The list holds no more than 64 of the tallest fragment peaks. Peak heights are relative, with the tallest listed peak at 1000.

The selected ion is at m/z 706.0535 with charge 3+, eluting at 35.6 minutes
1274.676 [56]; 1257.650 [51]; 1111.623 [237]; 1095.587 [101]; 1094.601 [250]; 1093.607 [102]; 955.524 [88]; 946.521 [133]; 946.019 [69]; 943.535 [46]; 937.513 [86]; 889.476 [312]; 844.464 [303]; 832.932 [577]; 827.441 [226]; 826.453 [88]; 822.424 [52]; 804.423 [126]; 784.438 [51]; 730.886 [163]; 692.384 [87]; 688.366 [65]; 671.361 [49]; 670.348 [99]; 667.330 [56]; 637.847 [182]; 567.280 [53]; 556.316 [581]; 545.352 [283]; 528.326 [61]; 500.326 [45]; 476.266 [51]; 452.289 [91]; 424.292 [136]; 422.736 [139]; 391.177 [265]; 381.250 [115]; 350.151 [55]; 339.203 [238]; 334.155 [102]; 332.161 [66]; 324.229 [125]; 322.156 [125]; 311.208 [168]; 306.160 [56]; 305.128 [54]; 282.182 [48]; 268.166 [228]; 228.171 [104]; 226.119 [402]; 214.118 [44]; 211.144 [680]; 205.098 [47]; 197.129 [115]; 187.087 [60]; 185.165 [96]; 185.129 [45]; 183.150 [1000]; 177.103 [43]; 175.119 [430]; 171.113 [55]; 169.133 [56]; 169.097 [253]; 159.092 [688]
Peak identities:
y1+	175.119
y4+	545.352
y7+	844.464
y7++	422.736
y8+	943.535
y10+	1111.623
y10++	556.316
y11+	1274.676
y11++	637.847
y12++	730.886
y13++	804.423
y14++	832.932
y15++	889.476
y16++	946.019
b3+	226.119
b4+	339.203
b5+	452.289
y4-NH3+	528.326
y7-H2O+	826.453
y7-NH3+	827.441
y10-H2O+	1093.607
y10-NH3+	1094.601
y11-NH3+	1257.650
a4+	311.208
a5+	424.292
int AP	169.097
int VP-CO	169.133
int LG	171.113
int GF-CO	177.103
int PL-CO	183.150
int VP	197.129
int GF	205.098
int PL	211.144
int PAV	268.166
int APL	282.182
int FW-CO	306.160
int WY-CO	322.156
int PLL	324.229
int YPA	332.161
int FW	334.155
int WY	350.151
int PLLG	381.250
int GFW	391.177
int PAVPSD	567.280
int PSDTLR	670.348
imm W	159.092
y16++ isotope	946.521
Best hit: GAPLLGFWYPAVPSDTLRR
Match confidence: 99%
Formula: C100H150N26O25
Theoretical neutral mass: 2115.1265 Da
Explained intensity: 90%
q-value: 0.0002
Source protein: Rieske iron-sulfur protein (NITMOv2_4519, A0A0K2GIW0)
Measured neutral mass: 2115.139 Da

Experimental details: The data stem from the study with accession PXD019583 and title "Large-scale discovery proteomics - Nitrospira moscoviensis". Sample source (organism): Nitrospira moscoviensis. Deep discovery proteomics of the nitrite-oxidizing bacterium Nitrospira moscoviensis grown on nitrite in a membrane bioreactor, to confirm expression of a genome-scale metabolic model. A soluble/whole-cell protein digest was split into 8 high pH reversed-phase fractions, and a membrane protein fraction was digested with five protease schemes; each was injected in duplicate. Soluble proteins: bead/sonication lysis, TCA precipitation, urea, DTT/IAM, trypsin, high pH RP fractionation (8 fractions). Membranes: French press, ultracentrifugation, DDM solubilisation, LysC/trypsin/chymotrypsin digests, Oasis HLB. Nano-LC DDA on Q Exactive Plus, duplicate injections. Sample details: strain: M-1; genome: NZ_CP011801.1; material: cells; medium: NOB mineral salts medium with nitrite; setting: membrane bioreactor, steady state; extract: membrane protein fraction (DDM solubilised). Peptides were generated by digestion with trypsin.